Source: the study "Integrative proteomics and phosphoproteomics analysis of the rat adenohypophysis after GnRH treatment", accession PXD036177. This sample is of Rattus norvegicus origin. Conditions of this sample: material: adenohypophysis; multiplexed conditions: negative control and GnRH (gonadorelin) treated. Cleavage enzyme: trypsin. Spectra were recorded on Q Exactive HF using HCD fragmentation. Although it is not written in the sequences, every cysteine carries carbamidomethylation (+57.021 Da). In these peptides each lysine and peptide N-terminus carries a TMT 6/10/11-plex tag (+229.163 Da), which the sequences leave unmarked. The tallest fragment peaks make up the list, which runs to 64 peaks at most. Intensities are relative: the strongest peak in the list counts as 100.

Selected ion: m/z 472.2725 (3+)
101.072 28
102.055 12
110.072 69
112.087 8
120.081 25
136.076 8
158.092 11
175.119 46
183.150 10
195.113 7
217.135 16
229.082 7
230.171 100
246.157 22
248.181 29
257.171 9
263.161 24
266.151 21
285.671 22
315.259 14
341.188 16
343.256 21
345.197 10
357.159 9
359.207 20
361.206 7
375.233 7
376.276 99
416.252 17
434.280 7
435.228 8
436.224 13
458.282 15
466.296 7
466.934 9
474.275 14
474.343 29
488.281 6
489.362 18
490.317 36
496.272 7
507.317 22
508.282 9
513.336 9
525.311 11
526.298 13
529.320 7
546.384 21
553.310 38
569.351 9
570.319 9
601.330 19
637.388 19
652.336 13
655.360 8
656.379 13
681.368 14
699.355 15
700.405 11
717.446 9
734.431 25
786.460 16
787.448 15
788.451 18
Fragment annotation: 376.276 y1, 490.317 y2, 637.388 y3, 416.252 b1, 553.310 b2, 681.368 b3, 341.188 b3^2+, 359.207 y4-NH3^2+, 525.311 a2, 101.072 immonium Q, 110.072 immonium H, 120.081 immonium F, 230.171 whole tag
Best match: WHQPFNK
Match probability: 99%
Elemental formula: C62[13C]8H101N15[15N]2O14
Calculated mass: 1413.7923 Da
Precursor error: +2.4 ppm
Intensity explained: 41%
Backbone bonds with an ion: 6 of 6
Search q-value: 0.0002
Precursor neutral mass: 1413.796 Da
Residues the ladder does not order: none